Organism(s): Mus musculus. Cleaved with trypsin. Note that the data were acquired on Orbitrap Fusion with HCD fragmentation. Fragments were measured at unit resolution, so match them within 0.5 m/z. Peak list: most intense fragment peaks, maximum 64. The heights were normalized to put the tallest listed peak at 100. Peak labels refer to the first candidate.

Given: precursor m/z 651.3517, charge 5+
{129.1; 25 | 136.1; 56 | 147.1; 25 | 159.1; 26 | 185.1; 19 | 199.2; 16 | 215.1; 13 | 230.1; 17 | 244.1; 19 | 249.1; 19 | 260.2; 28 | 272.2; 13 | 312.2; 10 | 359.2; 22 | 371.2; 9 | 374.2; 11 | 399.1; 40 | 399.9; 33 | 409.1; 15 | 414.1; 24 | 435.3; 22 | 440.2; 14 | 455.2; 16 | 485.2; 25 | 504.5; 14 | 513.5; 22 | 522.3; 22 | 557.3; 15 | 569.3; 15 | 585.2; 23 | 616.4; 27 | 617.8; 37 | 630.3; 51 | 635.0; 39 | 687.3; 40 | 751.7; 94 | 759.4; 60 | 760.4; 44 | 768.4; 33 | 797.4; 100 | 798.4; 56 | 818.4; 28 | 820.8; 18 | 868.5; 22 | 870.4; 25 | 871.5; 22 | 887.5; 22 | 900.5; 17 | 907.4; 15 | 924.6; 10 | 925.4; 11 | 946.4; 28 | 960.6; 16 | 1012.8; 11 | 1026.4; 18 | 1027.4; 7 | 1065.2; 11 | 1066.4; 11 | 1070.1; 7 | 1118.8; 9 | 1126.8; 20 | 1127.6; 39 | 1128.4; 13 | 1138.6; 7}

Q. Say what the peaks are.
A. 147.1: y(1) +K, 260.2: y(2) +L, 359.2: y(3) +V, 630.3: y(6) +GDV, 759.4: y(7) +E, 887.5: y(8) +Q, 185.1: b(2) +LA, 272.2: b(3) +S, 409.1: b(4) +H, 522.3: b(5) +I, 768.4: b(7) +FV, 513.5: b(9)²⁺ +KE, 1138.6: b(10) +I, 1070.1: b(20)²⁺, 751.7: b(21)³⁺ +N, 244.1: a(3), 868.5: a(8), 870.4: y(8)-NH3 or b(16)²⁺

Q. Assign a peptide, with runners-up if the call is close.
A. LASHIFVKEISQDSLAARDGNIQEGDVVLK
Reliability: 99%

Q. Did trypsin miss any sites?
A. 2: after K8 and R18.